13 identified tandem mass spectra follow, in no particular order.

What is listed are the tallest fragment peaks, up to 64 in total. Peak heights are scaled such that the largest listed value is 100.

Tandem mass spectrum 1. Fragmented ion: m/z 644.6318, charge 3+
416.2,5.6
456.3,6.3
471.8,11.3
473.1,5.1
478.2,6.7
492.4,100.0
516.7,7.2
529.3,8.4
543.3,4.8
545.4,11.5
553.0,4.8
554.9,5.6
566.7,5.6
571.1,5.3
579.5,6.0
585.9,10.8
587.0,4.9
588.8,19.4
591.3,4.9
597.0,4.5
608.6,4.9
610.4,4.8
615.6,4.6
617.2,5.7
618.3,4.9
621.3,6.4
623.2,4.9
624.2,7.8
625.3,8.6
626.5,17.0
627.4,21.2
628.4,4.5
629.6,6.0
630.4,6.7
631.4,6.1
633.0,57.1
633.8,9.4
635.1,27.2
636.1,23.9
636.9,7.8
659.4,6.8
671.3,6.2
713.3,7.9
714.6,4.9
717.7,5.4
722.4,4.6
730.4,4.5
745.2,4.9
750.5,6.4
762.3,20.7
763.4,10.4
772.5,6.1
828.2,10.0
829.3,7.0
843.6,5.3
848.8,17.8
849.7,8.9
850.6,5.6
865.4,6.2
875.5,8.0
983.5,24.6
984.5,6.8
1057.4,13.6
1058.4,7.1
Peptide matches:
1. QDLVDAADNDLNGLEDSK (confidence 0.90)
Ions assigned: b4 = 456.3 | b9^2 = 471.8 | y4 = 478.2 | b10^2 = 529.3 | b11^2 = 585.9 | y5 = 591.3 | y11^2 = 610.4 | b6-H2O = 624.2 | b6-NH3 = 625.3 | b7 = 713.3 | y7 = 762.3 | y7+i = 763.4 | b8 = 828.2 | y8 = 875.5 | b10 = 1057.4 | b10+i = 1058.4

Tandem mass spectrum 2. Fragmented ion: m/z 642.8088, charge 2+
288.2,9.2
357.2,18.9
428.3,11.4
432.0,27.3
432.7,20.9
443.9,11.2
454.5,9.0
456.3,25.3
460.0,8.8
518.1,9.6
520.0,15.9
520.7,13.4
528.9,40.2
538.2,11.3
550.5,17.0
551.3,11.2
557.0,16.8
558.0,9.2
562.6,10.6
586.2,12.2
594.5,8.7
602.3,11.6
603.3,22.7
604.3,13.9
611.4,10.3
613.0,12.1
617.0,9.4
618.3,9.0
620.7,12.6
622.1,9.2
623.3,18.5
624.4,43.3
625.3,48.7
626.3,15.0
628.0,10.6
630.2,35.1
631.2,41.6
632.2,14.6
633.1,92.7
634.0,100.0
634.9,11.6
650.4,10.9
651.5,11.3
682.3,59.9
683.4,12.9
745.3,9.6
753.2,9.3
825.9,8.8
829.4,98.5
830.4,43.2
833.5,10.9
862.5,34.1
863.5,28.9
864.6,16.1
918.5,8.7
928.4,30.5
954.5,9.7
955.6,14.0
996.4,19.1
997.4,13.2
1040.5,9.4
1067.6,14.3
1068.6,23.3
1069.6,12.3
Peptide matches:
1. LDQVFGSFDEK (confidence 0.99)
Ions assigned: b3 = 357.2 | a4 = 428.3 | b4 = 456.3 | y9^2 = 528.9 | y4 = 538.2 | b5-NH3 or y10^2 = 586.2 | b5 = 603.3 | y5 = 625.3 | y5+i = 626.3 | precursor-H2O^2 = 634.0 | y6 = 682.3 | y6+i = 683.4 | y7 = 829.4 | y7+i = 830.4 | y8 = 928.4

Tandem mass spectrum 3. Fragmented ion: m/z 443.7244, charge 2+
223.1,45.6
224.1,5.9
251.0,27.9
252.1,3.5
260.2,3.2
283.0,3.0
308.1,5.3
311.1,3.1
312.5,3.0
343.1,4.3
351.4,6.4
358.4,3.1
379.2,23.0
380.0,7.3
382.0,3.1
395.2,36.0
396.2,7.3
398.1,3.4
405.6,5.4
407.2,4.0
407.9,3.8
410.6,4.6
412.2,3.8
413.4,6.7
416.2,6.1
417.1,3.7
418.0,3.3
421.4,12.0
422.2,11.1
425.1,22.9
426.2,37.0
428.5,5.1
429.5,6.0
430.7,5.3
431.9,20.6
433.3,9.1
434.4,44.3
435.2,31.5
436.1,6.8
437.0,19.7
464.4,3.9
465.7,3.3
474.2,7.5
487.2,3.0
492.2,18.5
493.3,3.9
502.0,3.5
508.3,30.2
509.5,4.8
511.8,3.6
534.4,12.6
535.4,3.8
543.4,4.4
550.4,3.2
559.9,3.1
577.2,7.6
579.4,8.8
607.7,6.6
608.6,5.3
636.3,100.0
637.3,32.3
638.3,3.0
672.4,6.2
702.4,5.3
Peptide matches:
1. SYGAIGYR (confidence 0.95)
Ions assigned: a2 = 223.1 | b2 = 251.0 | b3 = 308.1 | b4 = 379.2 | b4+i = 380.0 | y3 = 395.2 | y3+i = 396.2 | precursor-H2O^2 = 434.4 | b5-H2O = 474.2 | b5 = 492.2 | b5+i = 493.3 | y4 = 508.3 | y4+i = 509.5 | y5 = 579.4 | y6 = 636.3 | y6+i = 637.3

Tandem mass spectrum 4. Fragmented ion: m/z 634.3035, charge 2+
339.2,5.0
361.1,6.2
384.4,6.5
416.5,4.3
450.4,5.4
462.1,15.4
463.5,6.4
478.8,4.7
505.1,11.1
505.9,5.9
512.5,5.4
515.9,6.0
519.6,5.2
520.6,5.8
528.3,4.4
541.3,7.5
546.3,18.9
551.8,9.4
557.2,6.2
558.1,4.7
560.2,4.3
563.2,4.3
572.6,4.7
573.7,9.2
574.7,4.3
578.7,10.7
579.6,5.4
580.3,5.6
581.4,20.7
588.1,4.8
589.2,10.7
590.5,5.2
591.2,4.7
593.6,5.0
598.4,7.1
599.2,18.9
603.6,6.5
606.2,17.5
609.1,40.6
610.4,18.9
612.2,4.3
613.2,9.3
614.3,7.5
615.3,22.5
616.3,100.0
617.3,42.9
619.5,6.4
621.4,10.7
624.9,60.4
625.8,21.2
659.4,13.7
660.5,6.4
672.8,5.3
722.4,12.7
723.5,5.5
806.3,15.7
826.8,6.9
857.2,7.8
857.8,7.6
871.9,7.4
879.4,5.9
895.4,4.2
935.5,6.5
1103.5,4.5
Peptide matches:
1. (-17.03)-QFTWLFEDAK (confidence 0.99)
Ions assigned: y4 = 462.1 | b4-H2O = 528.3 | b4 = 546.3 | y9^2 = 578.7 | y5-H2O = 591.2 | y5 = 609.1 | precursor-H2O^2 = 624.9 | b5 = 659.4 | b5+i = 660.5 | y6 = 722.4 | y6+i = 723.5 | b6 = 806.3 | b7 = 935.5 | b9-H2O = 1103.5

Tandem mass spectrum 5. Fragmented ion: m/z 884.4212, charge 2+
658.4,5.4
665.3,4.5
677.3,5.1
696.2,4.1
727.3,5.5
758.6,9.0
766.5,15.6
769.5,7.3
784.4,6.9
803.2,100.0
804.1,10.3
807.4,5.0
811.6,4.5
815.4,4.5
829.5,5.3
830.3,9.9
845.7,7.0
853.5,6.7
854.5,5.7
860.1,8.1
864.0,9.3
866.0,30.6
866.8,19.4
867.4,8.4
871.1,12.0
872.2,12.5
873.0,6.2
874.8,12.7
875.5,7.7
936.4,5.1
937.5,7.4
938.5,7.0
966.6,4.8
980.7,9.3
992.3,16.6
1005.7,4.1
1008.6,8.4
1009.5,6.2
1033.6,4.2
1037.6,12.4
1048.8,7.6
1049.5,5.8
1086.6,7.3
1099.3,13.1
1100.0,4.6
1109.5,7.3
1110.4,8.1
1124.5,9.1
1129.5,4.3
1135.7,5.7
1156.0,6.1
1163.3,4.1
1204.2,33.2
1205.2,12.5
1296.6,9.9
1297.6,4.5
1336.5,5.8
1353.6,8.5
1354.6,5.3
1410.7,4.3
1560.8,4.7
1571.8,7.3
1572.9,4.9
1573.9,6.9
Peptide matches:
1. SIDVDNSGTLTM(+15.99)EELK (confidence 0.90)
Ions assigned: y5 = 665.3 | y6 = 766.5 | y14^2 = 784.4 | precursor-H2O^2 = 875.5 | y8 = 980.7 | y9 = 1037.6 | b11-NH3 = 1086.6 | y10 = 1124.5 | y12 = 1353.6 | y12+i = 1354.6

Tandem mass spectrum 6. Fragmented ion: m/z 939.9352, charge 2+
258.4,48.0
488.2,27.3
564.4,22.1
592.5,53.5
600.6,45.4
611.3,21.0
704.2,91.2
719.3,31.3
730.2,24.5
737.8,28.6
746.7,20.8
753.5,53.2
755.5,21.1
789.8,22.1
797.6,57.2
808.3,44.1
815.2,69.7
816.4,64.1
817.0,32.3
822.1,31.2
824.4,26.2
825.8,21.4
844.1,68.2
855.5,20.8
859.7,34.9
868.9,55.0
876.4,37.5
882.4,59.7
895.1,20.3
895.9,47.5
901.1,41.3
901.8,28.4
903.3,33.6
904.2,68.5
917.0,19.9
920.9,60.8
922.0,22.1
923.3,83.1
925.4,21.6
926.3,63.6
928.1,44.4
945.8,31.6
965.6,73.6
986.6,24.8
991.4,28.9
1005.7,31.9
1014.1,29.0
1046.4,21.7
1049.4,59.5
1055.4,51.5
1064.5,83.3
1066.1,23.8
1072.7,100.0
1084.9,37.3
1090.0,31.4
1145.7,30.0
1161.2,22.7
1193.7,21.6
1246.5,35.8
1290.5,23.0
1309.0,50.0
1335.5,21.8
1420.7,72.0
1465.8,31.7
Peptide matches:
1. TKGEEFDEKPEEPSEK (confidence 0.85)
Ions assigned: y7 = 815.2 | y14^2 = 825.8 | y8-H2O = 925.4 | b9-H2O = 1046.4 | b9 = 1064.5 | y9 = 1072.7 | b11 = 1290.5

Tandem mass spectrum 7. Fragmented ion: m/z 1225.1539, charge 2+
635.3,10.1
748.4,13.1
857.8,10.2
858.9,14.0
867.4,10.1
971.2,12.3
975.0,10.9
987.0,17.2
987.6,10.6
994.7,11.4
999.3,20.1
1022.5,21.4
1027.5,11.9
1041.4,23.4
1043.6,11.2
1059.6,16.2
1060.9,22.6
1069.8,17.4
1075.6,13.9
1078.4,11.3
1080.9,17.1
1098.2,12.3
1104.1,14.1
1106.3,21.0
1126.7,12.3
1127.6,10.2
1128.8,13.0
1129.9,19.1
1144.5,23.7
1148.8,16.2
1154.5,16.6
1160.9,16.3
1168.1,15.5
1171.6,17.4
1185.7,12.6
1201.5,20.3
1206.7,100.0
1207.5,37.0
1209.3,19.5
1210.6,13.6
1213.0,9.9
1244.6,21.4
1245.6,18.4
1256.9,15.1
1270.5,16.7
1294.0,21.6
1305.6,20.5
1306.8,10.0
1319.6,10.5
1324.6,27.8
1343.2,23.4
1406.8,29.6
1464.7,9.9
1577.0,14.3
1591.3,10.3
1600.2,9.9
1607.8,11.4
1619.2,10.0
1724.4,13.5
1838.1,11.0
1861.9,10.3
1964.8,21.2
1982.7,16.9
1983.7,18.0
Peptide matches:
1. VGVLVGSGM(+15.99)GGLTVFSDGVQALIEK (confidence 0.90)
Ions assigned: b12 = 1043.6 | y10 = 1059.6 | b13-H2O = 1126.7 | b13-H2O+i = 1127.6 | b13 = 1144.5 | y11 = 1206.7 | y11+i = 1207.5 | y12 = 1305.6 | y13 = 1406.8 | y15 = 1577.0 | y18 = 1838.1

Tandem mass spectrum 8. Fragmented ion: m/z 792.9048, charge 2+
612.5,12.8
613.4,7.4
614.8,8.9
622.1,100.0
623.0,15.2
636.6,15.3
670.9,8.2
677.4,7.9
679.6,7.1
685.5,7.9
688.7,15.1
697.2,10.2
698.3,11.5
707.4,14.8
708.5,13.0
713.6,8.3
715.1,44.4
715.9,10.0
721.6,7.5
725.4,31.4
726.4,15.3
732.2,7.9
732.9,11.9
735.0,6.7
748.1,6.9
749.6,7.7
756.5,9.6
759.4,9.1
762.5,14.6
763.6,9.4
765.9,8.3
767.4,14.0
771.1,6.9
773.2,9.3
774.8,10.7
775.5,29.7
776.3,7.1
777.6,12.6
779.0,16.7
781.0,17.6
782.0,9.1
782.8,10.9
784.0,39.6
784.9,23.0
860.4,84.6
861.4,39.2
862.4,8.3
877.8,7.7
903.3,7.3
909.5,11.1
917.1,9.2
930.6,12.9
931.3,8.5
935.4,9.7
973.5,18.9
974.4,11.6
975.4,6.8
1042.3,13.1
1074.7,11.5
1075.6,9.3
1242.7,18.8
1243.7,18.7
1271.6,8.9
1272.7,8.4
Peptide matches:
1. VGWPATLPTTEQER (confidence 0.90)
Ions assigned: b6 = 612.5 | y11^2 = 622.1 | b7-H2O = 707.4 | y12^2 = 715.1 | b7 = 725.4 | b7+i = 726.4 | precursor-H2O^2 = 784.0 | y7 = 860.4 | y7+i = 861.4 | y8 = 973.5 | y8+i = 974.4 | y9 = 1074.7 | y9+i = 1075.6 | y11 = 1242.7

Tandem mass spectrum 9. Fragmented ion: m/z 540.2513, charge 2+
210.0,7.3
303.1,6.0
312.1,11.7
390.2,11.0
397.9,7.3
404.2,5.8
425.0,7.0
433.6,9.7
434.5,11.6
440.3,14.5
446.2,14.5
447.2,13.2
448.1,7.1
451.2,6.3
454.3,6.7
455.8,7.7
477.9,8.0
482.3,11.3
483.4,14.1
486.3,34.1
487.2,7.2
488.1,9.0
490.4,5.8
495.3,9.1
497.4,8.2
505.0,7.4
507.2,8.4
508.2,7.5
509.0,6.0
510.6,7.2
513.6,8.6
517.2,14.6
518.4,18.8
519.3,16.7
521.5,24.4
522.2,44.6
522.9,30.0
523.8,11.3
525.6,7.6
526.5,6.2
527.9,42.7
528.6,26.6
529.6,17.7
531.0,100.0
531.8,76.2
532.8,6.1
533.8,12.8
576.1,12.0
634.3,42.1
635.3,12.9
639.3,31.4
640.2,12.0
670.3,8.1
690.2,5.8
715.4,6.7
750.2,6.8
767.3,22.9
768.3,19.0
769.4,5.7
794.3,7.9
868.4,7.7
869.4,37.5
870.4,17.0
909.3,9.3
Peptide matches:
1. LGDC(+57.02)PFSQR (confidence 0.99)
Ions assigned: y2 = 303.1 | y3 = 390.2 | y6^2 = 397.9 | b4 = 446.2 | precursor-H2O^2 = 531.0 | y5 = 634.3 | y5+i = 635.3 | b6 = 690.2 | y6 = 794.3 | y7 = 909.3

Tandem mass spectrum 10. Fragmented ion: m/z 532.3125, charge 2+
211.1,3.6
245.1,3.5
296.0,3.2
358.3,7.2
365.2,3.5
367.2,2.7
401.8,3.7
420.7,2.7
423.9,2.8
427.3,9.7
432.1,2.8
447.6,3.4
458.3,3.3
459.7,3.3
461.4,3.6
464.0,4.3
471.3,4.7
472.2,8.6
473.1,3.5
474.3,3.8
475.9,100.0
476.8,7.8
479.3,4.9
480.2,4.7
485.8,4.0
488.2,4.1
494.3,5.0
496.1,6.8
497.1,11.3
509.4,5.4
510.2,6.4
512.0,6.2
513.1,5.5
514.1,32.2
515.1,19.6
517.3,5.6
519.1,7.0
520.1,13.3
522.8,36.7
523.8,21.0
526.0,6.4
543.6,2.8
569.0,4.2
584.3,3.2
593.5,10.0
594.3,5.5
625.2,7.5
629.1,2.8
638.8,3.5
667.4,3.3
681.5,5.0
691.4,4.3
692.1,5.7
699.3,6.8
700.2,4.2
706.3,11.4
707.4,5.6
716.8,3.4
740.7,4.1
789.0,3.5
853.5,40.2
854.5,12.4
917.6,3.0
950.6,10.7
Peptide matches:
1. LPFLIDAFK (confidence 0.99)
Ions assigned: b2 = 211.1 | b3 = 358.3 | y3 = 365.2 | y7^2 = 427.3 | b4 = 471.3 | y8^2 = 475.9 | precursor-H2O^2 = 522.8 | b5 = 584.3 | y5 = 593.5 | b6-H2O = 681.5 | b6 = 699.3 | y6 = 706.3 | y6+i = 707.4 | y7 = 853.5 | y7+i = 854.5 | b8 = 917.6 | y8 = 950.6

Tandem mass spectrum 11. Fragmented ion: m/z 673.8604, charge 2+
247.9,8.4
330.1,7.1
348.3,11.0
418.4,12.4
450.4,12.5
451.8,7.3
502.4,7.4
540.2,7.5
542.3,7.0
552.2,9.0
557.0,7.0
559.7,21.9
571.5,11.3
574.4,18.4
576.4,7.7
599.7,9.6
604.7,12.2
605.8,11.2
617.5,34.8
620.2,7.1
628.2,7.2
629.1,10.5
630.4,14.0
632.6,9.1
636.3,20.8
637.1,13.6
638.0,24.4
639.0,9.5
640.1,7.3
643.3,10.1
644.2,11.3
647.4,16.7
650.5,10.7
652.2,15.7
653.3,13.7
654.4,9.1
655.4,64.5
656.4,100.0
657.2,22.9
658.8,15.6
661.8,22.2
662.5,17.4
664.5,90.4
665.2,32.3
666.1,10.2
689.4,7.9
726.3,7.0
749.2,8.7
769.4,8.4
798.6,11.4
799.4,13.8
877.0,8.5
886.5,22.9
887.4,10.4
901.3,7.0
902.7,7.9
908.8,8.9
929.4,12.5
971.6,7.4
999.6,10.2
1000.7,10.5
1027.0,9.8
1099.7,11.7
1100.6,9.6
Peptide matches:
1. (+42.01)-ASFLSHMLGLTK (confidence 0.99)
Ions assigned: b3-H2O = 330.1 | b3 = 348.3 | y4 = 418.4 | y11^2 = 617.5 | precursor-H2O^2 = 664.5 | y7 = 799.4 | y8 = 886.5 | y8+i = 887.4 | b8 = 929.4 | y9 = 999.6 | b10 = 1099.7 | b10+i = 1100.6

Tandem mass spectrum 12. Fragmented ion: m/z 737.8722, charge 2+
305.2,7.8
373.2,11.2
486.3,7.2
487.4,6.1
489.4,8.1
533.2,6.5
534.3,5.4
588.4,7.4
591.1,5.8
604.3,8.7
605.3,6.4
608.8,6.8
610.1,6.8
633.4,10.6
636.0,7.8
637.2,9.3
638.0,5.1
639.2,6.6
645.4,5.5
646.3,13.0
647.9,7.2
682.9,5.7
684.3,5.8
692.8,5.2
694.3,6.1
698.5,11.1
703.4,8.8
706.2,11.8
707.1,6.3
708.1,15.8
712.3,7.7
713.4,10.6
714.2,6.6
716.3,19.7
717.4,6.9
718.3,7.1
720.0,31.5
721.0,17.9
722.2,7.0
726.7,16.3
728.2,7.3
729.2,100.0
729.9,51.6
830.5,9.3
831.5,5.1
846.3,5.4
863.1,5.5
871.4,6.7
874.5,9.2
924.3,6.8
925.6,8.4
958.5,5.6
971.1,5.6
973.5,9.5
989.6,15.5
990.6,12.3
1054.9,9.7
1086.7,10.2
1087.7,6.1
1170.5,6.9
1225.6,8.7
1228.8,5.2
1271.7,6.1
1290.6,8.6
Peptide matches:
1. AIDGEGNTLAEVTGK (confidence 0.99)
Ions assigned: y3 = 305.2 | b5 = 486.3 | y5 = 533.2 | y12^2 = 588.4 | y6 = 604.3 | b7-H2O = 639.2 | precursor-H2O^2 = 729.2 | b9 = 871.4 | y10 = 989.6 | y10+i = 990.6 | b12 = 1170.5 | b13 = 1271.7 | y13 = 1290.6

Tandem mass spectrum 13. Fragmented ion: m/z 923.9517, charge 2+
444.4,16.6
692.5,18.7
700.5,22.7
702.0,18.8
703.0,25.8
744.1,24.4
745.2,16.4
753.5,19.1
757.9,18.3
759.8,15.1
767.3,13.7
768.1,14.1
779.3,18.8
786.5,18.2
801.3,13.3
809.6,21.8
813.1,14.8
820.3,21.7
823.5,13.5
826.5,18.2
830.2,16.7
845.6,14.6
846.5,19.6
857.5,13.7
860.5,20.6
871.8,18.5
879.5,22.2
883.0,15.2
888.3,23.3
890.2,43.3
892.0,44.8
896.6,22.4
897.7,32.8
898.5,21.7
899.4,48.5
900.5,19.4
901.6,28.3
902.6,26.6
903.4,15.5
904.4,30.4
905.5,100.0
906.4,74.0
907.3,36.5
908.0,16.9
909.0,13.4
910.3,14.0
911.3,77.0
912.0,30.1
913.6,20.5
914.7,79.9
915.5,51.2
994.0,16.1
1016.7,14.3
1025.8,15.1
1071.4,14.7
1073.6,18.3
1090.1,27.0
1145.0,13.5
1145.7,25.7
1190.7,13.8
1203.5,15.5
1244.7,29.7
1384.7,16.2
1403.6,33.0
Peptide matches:
1. EGTEDAVEAVKDVVEEK (confidence 0.90)
Ions assigned: y6-H2O = 700.5 | y7 = 846.5 | precursor-H2O^2 = 914.7 | y9 = 1016.7 | y10 = 1145.7 | y11 or b12 = 1244.7

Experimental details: Sample origin: Ceratopteris richardii. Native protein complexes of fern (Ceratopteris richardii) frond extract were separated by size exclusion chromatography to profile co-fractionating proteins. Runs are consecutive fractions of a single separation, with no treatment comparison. Proteolysis was carried out with trypsin. Mass spectrometer used: Orbitrap Fusion. The fragment scans are low resolution (about ±0.5 m/z).